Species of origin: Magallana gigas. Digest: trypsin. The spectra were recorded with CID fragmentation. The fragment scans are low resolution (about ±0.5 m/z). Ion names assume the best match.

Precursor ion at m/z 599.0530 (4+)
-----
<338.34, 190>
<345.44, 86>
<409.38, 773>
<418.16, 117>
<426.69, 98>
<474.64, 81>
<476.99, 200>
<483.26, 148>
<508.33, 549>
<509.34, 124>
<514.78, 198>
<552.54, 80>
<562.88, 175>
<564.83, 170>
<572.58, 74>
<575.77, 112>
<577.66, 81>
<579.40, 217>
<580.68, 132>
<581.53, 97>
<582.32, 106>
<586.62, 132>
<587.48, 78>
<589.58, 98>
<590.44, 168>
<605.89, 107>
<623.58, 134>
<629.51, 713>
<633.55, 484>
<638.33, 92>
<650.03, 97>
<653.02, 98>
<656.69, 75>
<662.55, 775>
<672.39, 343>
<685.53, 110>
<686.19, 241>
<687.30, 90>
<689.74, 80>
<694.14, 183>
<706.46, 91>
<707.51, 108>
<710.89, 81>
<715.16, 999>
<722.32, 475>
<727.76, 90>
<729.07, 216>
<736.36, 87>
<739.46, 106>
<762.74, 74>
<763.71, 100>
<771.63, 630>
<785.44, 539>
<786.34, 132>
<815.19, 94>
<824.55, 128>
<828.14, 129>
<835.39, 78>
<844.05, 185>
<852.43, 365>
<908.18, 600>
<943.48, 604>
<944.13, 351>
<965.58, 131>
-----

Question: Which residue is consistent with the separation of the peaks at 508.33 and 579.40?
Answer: Measured gap 71.07 versus residue mass 71.04: a match to alanine (A).

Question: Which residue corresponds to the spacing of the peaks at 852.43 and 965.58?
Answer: Observed difference: 113.15. Matching residue: leucine or isoleucine (L/I). Residue mass: 113.08.

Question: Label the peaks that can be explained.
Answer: 338.34 (y2) | 409.38 (y3) | 508.33 (y4) | 579.40 (y5) | 707.51 (y6) | 633.55 (y11++) | 715.16 (y12++) | 771.63 (y13++) | 828.14 (y14++) | 552.54 (y14+++) | 418.16 (b4) | 739.46 (b7) | 852.43 (b8) | 965.58 (b9) | 564.83 (b10++) | 736.36 (b13++) | 844.05 (b15++) | 908.18 (b16++) | 943.48 (b17++) | 629.51 (b17+++) | 662.55 (b18+++) | 722.32 (y19+++ or b7-NH3) | 509.34 (y4 13C)

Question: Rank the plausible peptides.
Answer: DNGMHALIIYDDLSKQAVAYR, probability 0.99

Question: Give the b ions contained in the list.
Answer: b4, b7, b8, b9, b10, b13, b15, b16, b17 and b18.